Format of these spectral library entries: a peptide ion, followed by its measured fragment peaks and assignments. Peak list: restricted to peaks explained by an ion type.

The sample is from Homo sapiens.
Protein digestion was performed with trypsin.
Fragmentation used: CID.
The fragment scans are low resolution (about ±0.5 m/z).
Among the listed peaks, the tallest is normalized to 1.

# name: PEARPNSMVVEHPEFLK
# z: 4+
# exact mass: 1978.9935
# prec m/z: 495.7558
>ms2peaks
> 199.19 0.04 <a2>
> 227.24 0.04 <b2>
> 317.38 0.12 <y5(2+)>
> 442.26 0.07 <b8(2+)>
> 450.32 0.59 <y7(2+) or b12(3+)>
> 454.38 0.02 <b4>
> 477.42 0.09 <y12(3+)>
> 525.63 0.08 <b14(3+)>
> 549.33 0.03 <y9(2+)>
> 574.67 0.39 <b15(3+)>
> 585.79 1.00 <y15(3+)>
> 605.93 0.08 <b11(2+) or y10-H2O(2+)>
> 628.81 0.77 <y16(3+)>
> 633.52 0.34 <y5>
> 634.52 0.12 <y5 13C>
> 674.68 0.15 <b12(2+)>
> 861.30 0.33 <b15(2+)>
$$$$
Conf.: firm

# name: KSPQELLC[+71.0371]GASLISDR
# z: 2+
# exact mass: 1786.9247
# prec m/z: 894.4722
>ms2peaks
> 377.30 0.09 <y3>
> 490.28 0.07 <y4>
> 491.40 0.02 <y4 13C>
> 570.34 0.04 <b5>
> 603.47 0.05 <y5>
> 666.54 0.03 <b6-NH3>
> 683.55 0.05 <b6>
> 690.46 0.12 <y6>
> 691.54 0.05 <y6 13C>
> 761.55 0.08 <y7>
> 762.60 0.03 <y7 13C>
> 787.21 1.00 <y14(2+)>
> 818.56 0.35 <y8>
> 819.58 0.14 <y8 13C>
> 830.81 0.18 <y15(2+)>
> 885.80 0.31 <p-H2O(2+)>
> 970.61 0.12 <b8>
> 971.61 0.06 <b8 13C>
> 992.59 0.41 <y9>
> 993.60 0.23 <y9 13C>
> 1027.73 0.04 <b9>
> 1105.70 0.31 <y10>
> 1106.68 0.16 <y10 13C>
> 1185.68 0.02 <b11>
> 1218.69 0.19 <y11>
> 1219.74 0.11 <y11 13C>
> 1298.79 0.03 <b12>
> 1347.96 0.15 <y12>
> 1348.84 0.09 <y12 13C>
> 1411.92 0.07 <b13>
> 1412.86 0.04 <b13 13C>
> 1573.04 0.08 <y14>
> 1573.93 0.05 <y14 13C>
> 1614.08 0.07 <b15>
> 1659.97 0.03 <y15>
> 1661.00 0.04 <y15 13C>
$$$$
Conf.: good

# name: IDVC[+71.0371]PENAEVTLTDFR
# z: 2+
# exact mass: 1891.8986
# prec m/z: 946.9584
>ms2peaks
> 322.37 0.14 <y2>
> 437.31 0.06 <y3>
> 474.37 0.10 <a4>
> 502.27 0.18 <b4>
> 503.34 0.04 <b4 13C>
> 538.31 0.19 <y4>
> 539.36 0.04 <y4 13C>
> 651.48 0.09 <y5>
> 652.51 0.05 <y5 13C>
> 696.71 0.12 <y12(2+)>
> 752.62 0.42 <y6>
> 753.59 0.17 <y6 13C>
> 783.80 0.77 <y13(2+)>
> 814.54 0.03 <a7>
> 825.56 0.05 <b7-NH3>
> 833.35 0.24 <y14(2+)>
> 842.55 0.04 <b7>
> 851.70 0.16 <y7>
> 852.66 0.05 <y7 13C>
> 913.64 0.08 <b8>
> 914.62 0.04 <b8 13C>
> 980.72 0.20 <y8>
> 981.72 0.10 <y8 13C>
> 1025.70 0.05 <b9-NH3>
> 1042.71 0.04 <b9>
> 1051.77 0.12 <y9>
> 1123.79 0.03 <b10-H2O>
> 1124.66 0.09 <b10-NH3>
> 1125.72 0.03 <b10-NH3 13C>
> 1141.66 0.20 <b10>
> 1142.70 0.09 <b10 13C>
> 1165.86 0.09 <y10>
> 1166.83 0.07 <y10 13C>
> 1224.71 0.04 <b11-H2O>
> 1242.80 0.03 <b11>
> 1243.70 0.03 <b11 13C>
> 1337.86 0.06 <b12-H2O>
> 1338.82 0.06 <b12-NH3>
> 1355.81 0.11 <b12>
> 1356.85 0.06 <b12 13C>
> 1391.95 1.00 <y12>
> 1392.90 0.81 <y12 13C>
> 1439.93 0.03 <b13-NH3>
> 1456.91 0.03 <b13>
> 1554.92 0.02 <b14-NH3>
> 1571.95 0.07 <b14>
> 1573.02 0.03 <b14 13C>
$$$$
Conf.: good

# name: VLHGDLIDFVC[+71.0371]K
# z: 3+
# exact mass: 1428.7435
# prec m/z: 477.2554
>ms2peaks
> 284.34 0.15 <y4(2+)>
> 321.34 0.07 <y2>
> 341.90 0.39 <y5(2+)>
> 374.93 0.45 <b7(2+)>
> 398.39 0.08 <y6(2+)>
> 420.35 0.38 <y3>
> 421.38 0.05 <y3 13C>
> 432.46 0.65 <b8(2+)>
> 506.05 0.18 <b9(2+)>
> 567.37 0.35 <y4>
> 568.41 0.07 <y4 13C>
> 635.47 0.36 <b6>
> 636.45 0.08 <b6 13C>
> 682.47 1.00 <y5>
> 683.43 0.22 <y5 13C>
> 748.61 0.26 <b7>
> 749.59 0.08 <b7 13C>
> 863.68 0.11 <b8>
> 864.62 0.02 <b8 13C>
$$$$
Conf.: good